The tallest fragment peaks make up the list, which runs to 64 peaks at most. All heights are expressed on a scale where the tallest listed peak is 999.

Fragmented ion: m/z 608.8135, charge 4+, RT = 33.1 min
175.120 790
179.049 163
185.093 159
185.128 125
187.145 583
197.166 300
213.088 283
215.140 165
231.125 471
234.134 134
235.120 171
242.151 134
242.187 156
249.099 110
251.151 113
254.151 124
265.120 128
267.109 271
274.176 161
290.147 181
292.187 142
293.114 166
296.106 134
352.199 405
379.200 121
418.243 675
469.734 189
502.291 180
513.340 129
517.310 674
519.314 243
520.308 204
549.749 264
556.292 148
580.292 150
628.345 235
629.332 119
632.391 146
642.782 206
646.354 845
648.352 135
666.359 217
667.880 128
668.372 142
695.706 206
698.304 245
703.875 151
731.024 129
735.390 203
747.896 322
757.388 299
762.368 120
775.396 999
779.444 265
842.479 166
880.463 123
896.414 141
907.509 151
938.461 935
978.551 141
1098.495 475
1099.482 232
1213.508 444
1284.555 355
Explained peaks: 175.120: y1, 187.145: internal-LT-28, 215.140: internal-LT, 242.151: internal-LQ, 242.187: b2, 249.099: internal-HE-18, 265.120: internal-YE-28, 267.109: internal-HE, 290.147: y2, 293.114: internal-YE, 379.200: y6-18^2+, 418.243: y3, 469.734: y7^2+, 513.340: b5, 517.310: y4, 549.749: y8^2+, 628.345: y5-18, 629.332: y5-17, 642.782: y10^2+, 646.354: y5, 667.880: b12^2+, 698.304: y11-17^2+, 731.024: y18^3+, 747.896: b13^2+, 757.388: y6-18, 775.396: y6, 896.414: y14^2+, 938.461: y7, 1098.495: y8, 1213.508: y9, 1284.555: y10
First choice: KLTGIKHELQAN(+0.98)C(+57.02)YEEVKDR
Confidence: near certain, 99%
Elemental formula: C104H170N30O35S
Calculated mass: 2431.2166 Da
Error: +3.4 ppm
Explained intensity: 63%
Bonds covered: 13 of 19
Taxon: Homo sapiens
Residues whose order the peaks leave open: K1-L2, T3-I5, H7-Q10

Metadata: Organism(s): Homo sapiens. Sample details: material: cultured colon cancer cells; method: Q Exactive LC-MS/MS. Protein cleavage by trypsin. Acquired with HCD fragmentation.